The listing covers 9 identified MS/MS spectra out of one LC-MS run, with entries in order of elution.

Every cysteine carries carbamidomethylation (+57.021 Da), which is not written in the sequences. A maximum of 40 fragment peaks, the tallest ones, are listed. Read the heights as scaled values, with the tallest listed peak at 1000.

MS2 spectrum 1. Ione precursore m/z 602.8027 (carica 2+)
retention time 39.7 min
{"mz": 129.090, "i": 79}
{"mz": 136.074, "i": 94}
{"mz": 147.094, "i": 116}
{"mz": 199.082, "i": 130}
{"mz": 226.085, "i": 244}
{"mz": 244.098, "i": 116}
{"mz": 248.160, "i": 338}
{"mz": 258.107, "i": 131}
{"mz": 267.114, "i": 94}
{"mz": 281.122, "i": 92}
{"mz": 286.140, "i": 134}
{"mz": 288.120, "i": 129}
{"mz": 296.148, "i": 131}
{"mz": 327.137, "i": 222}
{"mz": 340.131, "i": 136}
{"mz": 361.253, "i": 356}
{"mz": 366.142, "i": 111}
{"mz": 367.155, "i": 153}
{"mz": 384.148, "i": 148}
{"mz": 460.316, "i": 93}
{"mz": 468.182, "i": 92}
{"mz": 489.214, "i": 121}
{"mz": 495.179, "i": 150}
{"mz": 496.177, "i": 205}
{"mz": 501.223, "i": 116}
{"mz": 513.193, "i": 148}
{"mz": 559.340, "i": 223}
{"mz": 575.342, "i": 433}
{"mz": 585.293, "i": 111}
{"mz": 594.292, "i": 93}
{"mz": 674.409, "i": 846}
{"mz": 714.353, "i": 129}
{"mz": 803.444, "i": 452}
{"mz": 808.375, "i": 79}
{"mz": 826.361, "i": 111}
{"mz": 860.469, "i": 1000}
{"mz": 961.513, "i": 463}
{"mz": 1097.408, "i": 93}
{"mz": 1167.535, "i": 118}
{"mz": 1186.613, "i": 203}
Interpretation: ENTGEVDVLTK
Posterior probability: 0.99
Matched intensity: 56%
Cleavages seen: 7 of 10
Fragment matches: 226.085 [b(2)-H2O], 248.160 [y(2)], 286.140 [internal-GEV], 288.120 [internal-TGE], 384.148 [b(4)-H2O], 460.316 [y(4)], 513.193 [b(5)-H2O], 575.342 [y(5)], 594.292 [precursor-NH3++], 674.409 [y(6)], 803.444 [y(7)], 826.361 [b(8)-H2O], 860.469 [y(8)], 961.513 [y(9)]

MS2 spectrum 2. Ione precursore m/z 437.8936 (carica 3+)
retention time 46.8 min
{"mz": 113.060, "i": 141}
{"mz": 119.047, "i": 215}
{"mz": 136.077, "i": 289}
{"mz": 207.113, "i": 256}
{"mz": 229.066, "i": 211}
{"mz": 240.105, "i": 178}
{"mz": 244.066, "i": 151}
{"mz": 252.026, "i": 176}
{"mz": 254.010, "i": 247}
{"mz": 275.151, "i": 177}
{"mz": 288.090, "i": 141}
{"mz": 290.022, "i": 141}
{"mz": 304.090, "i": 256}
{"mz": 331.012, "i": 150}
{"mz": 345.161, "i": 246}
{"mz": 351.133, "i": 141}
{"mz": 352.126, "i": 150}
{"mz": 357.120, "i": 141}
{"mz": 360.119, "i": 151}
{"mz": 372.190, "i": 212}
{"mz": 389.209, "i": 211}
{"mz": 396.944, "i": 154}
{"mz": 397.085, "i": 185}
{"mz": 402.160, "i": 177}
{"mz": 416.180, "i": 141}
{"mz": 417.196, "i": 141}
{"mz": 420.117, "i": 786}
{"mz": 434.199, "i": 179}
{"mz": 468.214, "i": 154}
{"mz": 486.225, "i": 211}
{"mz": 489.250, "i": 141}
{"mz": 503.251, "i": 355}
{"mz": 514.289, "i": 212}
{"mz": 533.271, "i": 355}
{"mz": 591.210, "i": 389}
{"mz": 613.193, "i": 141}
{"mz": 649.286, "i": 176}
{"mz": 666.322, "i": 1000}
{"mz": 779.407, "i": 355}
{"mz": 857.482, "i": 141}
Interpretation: SFGAAVIYNNQK
Posterior probability: 0.90
Matched intensity: 41%
Cleavages seen: 5 of 11
Fragment matches: 136.077 [imm Y], 207.113 [a(2)], 345.161 [b(4)-H2O], 372.190 [y(3)-NH3], 389.209 [y(3)], 434.199 [b(5)], 486.225 [y(4)-NH3], 503.251 [y(4)], 533.271 [b(6)], 649.286 [y(5)-NH3], 666.322 [y(5)], 779.407 [y(6)]

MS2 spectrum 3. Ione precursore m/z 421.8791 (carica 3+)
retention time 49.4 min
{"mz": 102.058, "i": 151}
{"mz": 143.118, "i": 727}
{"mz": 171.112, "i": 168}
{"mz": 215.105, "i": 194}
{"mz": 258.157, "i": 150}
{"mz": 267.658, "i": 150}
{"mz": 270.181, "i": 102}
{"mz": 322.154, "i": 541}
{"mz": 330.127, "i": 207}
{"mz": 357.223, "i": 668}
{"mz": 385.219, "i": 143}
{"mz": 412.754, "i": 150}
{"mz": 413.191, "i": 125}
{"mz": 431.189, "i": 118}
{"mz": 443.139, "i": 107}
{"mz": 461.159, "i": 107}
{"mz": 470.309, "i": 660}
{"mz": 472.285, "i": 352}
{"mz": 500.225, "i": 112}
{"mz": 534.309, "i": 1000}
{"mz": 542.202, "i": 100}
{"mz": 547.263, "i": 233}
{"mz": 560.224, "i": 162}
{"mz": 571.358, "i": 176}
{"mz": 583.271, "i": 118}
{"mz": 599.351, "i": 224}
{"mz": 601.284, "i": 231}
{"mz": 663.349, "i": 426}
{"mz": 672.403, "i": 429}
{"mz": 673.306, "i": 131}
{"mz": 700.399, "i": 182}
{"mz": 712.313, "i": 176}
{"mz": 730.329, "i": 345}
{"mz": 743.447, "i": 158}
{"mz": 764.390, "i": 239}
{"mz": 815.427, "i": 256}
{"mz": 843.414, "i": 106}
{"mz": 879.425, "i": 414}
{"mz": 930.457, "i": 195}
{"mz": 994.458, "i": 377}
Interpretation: GIVDDTELVM(+15.99)R
Posterior probability: 0.99
Matched intensity: 74%
Cleavages seen: 8 of 10
Fragment matches: 143.118 [a(2)], 171.112 [b(2)], 258.157 [y(2)-CH4SO], 267.658 [y(4)++], 270.181 [b(3)], 322.154 [y(2)], 330.127 [internal-VDD], 357.223 [y(3)-CH4SO], 470.309 [y(4)-CH4SO], 534.309 [y(4)], 547.263 [y(9)++], 583.271 [b(6)-H2O], 599.351 [y(5)-CH4SO], 601.284 [b(6)], 663.349 [y(5)], 700.399 [y(6)-CH4SO], 712.313 [b(7)-H2O], 730.329 [b(7)], 764.390 [y(6)], 815.427 [y(7)-CH4SO], 843.414 [b(8)], 879.425 [y(7)], 930.457 [y(8)-CH4SO], 994.458 [y(8)]

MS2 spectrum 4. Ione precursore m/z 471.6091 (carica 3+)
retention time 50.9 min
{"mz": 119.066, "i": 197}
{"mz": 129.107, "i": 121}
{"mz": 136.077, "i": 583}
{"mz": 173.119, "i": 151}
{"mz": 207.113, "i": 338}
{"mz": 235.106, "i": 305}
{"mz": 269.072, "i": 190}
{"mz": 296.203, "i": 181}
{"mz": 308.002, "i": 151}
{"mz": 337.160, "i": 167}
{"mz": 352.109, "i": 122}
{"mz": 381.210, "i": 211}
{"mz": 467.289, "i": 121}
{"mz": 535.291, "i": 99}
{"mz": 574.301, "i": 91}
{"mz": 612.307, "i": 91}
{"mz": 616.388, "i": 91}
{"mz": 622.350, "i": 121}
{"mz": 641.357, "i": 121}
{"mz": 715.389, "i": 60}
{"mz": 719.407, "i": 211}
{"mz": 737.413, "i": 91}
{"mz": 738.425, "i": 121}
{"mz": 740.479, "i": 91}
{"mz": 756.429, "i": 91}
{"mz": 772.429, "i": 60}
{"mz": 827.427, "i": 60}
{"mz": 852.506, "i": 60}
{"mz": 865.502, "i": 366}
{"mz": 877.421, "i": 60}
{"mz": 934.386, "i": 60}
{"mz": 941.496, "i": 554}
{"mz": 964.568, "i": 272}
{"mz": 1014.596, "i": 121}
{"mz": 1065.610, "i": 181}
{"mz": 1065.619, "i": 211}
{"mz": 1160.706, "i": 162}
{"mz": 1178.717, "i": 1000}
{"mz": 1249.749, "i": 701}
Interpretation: YALTVKDKLSFK
Posterior probability: 0.99
Matched intensity: 57%
Cleavages seen: 7 of 11
Fragment matches: 136.077 [imm Y], 207.113 [a(2)], 235.106 [b(2)], 381.210 [y(3)], 719.407 [y(6)-H2O], 737.413 [y(6)], 865.502 [y(7)], 964.568 [y(8)], 1014.596 [b(9)-H2O], 1065.619 [y(9)], 1160.706 [y(10)-H2O], 1178.717 [y(10)], 1249.749 [y(11)]

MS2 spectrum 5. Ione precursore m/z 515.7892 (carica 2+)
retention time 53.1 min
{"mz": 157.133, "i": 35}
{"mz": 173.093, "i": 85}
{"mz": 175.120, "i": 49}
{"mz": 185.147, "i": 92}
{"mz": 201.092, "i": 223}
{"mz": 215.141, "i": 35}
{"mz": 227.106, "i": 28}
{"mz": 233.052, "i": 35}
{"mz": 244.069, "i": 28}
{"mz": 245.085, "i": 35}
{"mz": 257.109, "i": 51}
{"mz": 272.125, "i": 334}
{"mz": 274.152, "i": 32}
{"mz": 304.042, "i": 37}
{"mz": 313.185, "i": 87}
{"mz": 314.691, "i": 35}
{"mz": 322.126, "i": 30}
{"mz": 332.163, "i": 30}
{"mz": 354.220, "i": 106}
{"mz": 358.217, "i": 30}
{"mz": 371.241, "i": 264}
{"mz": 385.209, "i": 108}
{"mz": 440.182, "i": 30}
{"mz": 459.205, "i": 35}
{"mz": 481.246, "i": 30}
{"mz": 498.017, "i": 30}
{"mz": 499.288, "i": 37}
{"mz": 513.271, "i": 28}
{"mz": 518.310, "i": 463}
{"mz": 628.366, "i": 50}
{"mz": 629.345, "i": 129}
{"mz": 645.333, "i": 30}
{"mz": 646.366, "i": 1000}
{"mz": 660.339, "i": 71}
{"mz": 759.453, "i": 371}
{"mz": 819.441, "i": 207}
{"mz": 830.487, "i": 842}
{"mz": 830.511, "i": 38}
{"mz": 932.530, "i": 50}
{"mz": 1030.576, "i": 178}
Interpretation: AEAIQFPVR
Posterior probability: 0.99
Matched intensity: 76%
Cleavages seen: 6 of 8
Fragment matches: 173.093 [a(2)], 175.120 [y(1)], 272.125 [b(3)], 313.185 [internal-AIQ], 354.220 [y(3)-NH3], 371.241 [y(3)], 385.209 [b(4)], 513.271 [b(5)], 518.310 [y(4)], 629.345 [y(5)-NH3], 646.366 [y(5)], 660.339 [b(6)], 759.453 [y(6)], 830.487 [y(7)], 1030.576 [precursor]

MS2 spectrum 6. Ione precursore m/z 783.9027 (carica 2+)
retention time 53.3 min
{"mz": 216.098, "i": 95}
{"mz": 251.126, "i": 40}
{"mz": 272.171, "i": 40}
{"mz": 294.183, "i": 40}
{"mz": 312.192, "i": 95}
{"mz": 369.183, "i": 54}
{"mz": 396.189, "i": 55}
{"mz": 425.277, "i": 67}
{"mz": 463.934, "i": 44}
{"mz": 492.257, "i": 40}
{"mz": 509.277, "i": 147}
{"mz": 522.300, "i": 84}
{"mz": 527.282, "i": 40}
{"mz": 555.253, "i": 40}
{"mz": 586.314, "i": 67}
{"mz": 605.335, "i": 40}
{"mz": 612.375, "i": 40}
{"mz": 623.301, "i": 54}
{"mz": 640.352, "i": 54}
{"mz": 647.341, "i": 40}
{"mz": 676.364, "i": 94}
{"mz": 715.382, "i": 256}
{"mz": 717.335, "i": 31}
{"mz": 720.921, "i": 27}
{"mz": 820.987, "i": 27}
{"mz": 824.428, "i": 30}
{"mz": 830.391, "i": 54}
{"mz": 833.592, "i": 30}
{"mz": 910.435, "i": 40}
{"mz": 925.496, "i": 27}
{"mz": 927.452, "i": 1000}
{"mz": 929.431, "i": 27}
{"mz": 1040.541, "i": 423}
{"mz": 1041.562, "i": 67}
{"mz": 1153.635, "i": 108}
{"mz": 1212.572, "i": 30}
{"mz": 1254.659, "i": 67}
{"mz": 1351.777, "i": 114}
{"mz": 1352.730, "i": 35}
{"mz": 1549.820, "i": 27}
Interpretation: TNPTILPDESINPR
Posterior probability: 0.99
Matched intensity: 72%
Cleavages seen: 8 of 13
Fragment matches: 216.098 [b(2)], 272.171 [y(2)], 294.183 [internal-PTI-H2O], 312.192 [internal-PTI], 369.183 [y(3)-NH3], 396.189 [b(4)-H2O], 425.277 [internal-PTIL], 509.277 [b(5)-H2O], 527.282 [b(5)], 676.364 [y(12)++], 715.382 [y(6)], 830.391 [y(7)], 910.435 [y(8)-NH3], 927.452 [y(8)], 1040.541 [y(9)], 1153.635 [y(10)], 1254.659 [y(11)]

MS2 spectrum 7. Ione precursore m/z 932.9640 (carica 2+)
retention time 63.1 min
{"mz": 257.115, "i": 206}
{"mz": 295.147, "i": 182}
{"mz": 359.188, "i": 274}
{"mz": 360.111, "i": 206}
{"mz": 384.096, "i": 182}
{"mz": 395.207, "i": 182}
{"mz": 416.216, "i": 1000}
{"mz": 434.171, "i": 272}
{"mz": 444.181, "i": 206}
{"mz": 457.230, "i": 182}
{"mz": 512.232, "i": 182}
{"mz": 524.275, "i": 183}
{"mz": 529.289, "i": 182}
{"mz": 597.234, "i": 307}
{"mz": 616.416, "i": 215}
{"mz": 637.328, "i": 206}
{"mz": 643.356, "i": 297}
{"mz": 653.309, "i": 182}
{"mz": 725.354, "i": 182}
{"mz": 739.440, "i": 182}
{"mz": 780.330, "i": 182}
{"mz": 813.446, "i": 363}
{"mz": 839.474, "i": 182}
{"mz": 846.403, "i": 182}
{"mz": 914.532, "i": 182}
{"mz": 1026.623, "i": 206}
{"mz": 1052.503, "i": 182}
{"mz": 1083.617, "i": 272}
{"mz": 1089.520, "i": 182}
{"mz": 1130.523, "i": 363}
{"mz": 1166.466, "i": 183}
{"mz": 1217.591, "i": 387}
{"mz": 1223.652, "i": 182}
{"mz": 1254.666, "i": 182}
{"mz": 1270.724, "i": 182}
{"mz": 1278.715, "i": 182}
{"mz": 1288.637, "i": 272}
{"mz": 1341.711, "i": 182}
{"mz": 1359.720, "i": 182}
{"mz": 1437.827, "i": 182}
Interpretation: GLTSFAASESTGLNLPGDK
Posterior probability: 0.90
Matched intensity: 30%
Cleavages seen: 6 of 18
Fragment matches: 359.188 [b(4)], 416.216 [y(4)], 529.289 [y(5)], 813.446 [y(8)], 846.403 [b(9)-H2O], 1052.503 [b(11)], 1217.591 [y(12)], 1288.637 [y(13)]

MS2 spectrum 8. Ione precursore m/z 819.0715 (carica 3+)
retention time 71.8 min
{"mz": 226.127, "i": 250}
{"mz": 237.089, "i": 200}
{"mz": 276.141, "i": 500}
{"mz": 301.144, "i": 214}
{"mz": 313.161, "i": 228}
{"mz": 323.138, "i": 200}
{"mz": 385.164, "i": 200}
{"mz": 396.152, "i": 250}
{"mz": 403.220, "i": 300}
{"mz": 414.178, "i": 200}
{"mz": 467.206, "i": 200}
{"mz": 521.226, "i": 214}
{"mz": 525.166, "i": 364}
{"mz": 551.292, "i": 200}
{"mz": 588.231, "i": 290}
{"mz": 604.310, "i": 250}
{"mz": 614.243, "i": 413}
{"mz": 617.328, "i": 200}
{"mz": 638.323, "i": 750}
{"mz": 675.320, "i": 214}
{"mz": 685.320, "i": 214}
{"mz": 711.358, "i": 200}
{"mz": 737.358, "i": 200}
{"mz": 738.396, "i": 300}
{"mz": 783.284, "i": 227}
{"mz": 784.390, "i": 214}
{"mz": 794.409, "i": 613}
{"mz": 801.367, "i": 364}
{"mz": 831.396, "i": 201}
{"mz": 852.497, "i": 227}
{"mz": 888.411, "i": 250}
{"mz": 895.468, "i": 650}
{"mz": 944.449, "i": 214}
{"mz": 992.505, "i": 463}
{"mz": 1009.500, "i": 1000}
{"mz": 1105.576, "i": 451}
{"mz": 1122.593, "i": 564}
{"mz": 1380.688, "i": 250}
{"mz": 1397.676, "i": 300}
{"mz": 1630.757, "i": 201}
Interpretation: QDSTQAVASGIFQINTGVSTFQR
Posterior probability: 0.90
Matched intensity: 43%
Cleavages seen: 8 of 22
Fragment matches: 551.292 [y(4)], 614.243 [b(6)-NH3], 638.323 [y(5)], 794.409 [y(7)], 801.367 [b(8)], 888.411 [b(9)], 895.468 [y(8)], 1009.500 [y(9)], 1105.576 [y(10)-NH3], 1122.593 [y(10)], 1380.688 [y(12)-NH3]

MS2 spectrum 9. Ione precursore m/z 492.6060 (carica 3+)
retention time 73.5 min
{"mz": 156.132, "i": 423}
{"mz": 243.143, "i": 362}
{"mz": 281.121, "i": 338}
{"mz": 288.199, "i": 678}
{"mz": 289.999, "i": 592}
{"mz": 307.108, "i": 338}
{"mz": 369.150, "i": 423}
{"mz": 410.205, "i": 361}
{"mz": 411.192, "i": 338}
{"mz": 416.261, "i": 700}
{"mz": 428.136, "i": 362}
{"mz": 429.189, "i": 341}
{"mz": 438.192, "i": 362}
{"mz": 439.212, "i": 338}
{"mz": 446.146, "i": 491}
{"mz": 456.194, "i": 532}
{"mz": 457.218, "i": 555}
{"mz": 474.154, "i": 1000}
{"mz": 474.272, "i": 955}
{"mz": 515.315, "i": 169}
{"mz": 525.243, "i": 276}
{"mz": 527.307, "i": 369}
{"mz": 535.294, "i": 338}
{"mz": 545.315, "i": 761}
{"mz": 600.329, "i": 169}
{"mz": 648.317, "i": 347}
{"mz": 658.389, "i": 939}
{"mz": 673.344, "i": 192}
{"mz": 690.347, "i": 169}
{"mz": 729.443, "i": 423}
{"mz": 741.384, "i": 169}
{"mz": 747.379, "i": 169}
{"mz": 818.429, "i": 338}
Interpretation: YLLEEVALEQIR
Posterior probability: 0.99
Matched intensity: 29%
Cleavages seen: 7 of 11
Fragment matches: 288.199 [y(2)], 416.261 [y(3)], 545.315 [y(4)], 600.329 [y(10)++], 648.317 [b(5)], 658.389 [y(5)], 747.379 [b(6)], 818.429 [b(7)]

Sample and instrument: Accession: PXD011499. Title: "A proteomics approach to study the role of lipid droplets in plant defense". Sample source (organism): Arabidopsis thaliana. The study asks whether lipid droplets take part in plant immunity. Lipid droplets were isolated from Arabidopsis leaves infected with Pseudomonas syringae pv. tomato DC3000 avrRpm1 (24 h and 72 h) and from senescent leaves, and their proteomes were analysed. Only one run is deposited. Experimental condition: material: leaf lipid droplets. Proteins were proteolysed with trypsin. Mass spectrometer used: TripleTOF 5600.